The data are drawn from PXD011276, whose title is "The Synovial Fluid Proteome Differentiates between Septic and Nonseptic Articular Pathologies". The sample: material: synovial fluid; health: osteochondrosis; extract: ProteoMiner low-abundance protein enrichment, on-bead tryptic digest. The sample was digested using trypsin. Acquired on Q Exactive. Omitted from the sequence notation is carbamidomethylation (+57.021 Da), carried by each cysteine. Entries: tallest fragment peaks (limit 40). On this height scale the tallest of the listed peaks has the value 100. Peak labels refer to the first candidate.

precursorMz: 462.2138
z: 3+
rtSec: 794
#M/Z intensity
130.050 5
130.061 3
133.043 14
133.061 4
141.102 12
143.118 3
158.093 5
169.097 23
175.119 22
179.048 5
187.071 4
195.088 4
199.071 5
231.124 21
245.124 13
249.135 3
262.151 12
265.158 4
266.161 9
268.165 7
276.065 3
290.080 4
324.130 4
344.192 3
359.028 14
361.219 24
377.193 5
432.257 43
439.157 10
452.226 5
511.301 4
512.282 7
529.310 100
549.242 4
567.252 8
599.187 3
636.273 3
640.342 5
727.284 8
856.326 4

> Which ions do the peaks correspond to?
175.119: y1, 262.151: y2, 361.219: y3, 432.257: y4, 529.310: y5, 265.158: y5++, 266.161: b2, 452.226: b4, 567.252: b5, 727.284: b6, 856.326: b7, 158.093: y1-NH3, 245.124: y2-NH3, 344.192: y3-NH3, 511.301: y5-H2O, 512.282: y5-NH3, 640.342: y6-H2O, 249.135: b2-NH3, 549.242: b5-H2O, 141.102: int PA-CO, 169.097: int PA, 187.071: int GE, 195.088: int HG, 268.165: int PAV, 276.065: int DC, 290.080: int CE, 324.130: int HGE, 439.157: int HGED, 133.043: immonium C(cam)

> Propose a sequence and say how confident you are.
KHGEDCEPAVSR (99%)

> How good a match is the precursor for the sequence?
theoretical_mz=462.2140; error=-0.4 ppm.

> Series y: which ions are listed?
y1, y2, y3, y4 and y5.

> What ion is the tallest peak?
At m/z 529.310 the ion is y5, which denotes the last 5 residues (PAVSR), charge 1+.

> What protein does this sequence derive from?
Histidine-rich glycoprotein (hrg, A0A915VF08), residues 87 to 98.